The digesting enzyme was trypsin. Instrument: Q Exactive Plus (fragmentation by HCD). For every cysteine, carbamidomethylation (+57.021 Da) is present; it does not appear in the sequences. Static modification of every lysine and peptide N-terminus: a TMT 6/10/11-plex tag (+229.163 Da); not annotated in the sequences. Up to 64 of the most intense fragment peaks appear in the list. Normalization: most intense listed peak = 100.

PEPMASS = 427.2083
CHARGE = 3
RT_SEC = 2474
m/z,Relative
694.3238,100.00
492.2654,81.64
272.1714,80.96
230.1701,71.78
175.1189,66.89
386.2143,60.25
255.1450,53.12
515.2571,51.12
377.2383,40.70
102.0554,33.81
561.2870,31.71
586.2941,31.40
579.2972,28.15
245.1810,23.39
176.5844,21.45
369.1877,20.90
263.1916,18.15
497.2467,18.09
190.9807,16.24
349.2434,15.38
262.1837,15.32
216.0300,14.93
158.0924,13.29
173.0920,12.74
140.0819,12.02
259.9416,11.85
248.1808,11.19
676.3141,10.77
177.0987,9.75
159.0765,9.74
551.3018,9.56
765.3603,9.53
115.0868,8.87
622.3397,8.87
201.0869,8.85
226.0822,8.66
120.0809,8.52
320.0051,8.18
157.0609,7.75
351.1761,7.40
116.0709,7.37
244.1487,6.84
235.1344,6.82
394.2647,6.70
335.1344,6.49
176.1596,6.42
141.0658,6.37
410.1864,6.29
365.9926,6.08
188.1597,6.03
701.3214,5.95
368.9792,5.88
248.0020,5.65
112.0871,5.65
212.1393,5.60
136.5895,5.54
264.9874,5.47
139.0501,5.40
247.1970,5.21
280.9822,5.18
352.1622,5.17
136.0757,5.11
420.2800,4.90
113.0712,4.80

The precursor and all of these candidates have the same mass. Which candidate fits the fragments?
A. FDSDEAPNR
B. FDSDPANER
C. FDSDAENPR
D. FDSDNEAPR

Best fit: C
Matched b and y ions: 8 for A, 7 for B, 12 for C and 9 for D.

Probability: 99%
Explained peaks: 102.0554 -> immonium E; 112.0871 -> immonium R-NH3; 120.0809 -> immonium F; 136.5895 -> y2^2+; 158.0924 -> y1-NH3; 173.0920 -> internal AE-CO; 175.1189 -> y1; 201.0869 -> internal AE; 230.1701 -> intact tag; 255.1450 -> y2-NH3; 272.1714 -> y2; 349.2434 -> a1; 369.1877 -> y3-NH3; 377.2383 -> b1; 386.2143 -> y3; 492.2654 -> b2; 497.2467 -> y4-H2O; 515.2571 -> y4; 551.3018 -> a3; 561.2870 -> b3-H2O; 579.2972 -> b3; 586.2941 -> y5; 676.3141 -> b4-H2O; 694.3238 -> b4; 701.3214 -> y6; 765.3603 -> b5